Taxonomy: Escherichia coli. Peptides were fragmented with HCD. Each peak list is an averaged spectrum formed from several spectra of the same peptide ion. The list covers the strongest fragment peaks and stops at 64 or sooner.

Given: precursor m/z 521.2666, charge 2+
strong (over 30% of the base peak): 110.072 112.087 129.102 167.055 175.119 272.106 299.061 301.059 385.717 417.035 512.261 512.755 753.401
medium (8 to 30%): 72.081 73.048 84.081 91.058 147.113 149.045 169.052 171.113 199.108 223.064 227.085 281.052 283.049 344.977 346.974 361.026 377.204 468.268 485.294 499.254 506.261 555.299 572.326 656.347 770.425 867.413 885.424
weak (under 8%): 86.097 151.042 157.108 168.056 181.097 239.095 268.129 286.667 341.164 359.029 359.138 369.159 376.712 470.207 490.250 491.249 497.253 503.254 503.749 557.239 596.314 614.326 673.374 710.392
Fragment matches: 175.12 is y1, 485.29 is y4, 572.33 is y5, 286.67 is y5^2, 673.37 is y6, 770.43 is y7, 385.72 is y7^2, 272.11 is b2, 369.16 is b3, 470.21 is b4, 557.24 is b5, 867.41 is b8, 157.11 is y1-H2O, 468.27 is y4-NH3, 555.30 is y5-NH3, 656.35 is y6-NH3, 753.40 is y7-NH3, 376.71 is y7-H2O^2, 377.20 is y7-NH3^2, 341.16 is a3, 512.26 is precursor-H2O^2, 512.76 is precursor-NH3^2, 171.11 is internal-PT-CO, 181.10 is internal-PT-H2O, 199.11 is internal-PT, 596.31 is internal-PTSPGR, 84.08 is imm. K-NH3, 112.09 is imm. R-NH3
Putative peptide: C[+39.9949]KPTSPGRR (confidence 0.99)
Modified residues: cyclised carbamidomethylation on C1 | Calculated mass: 1040.5185 Da | Backbone bonds with an ion: 5 of 8 | From protein: Large ribosomal subunit protein uL2 (rplB, P60422) | Position in protein: 6-14 | Residues whose order the peaks leave open: C1-K2, P6-R8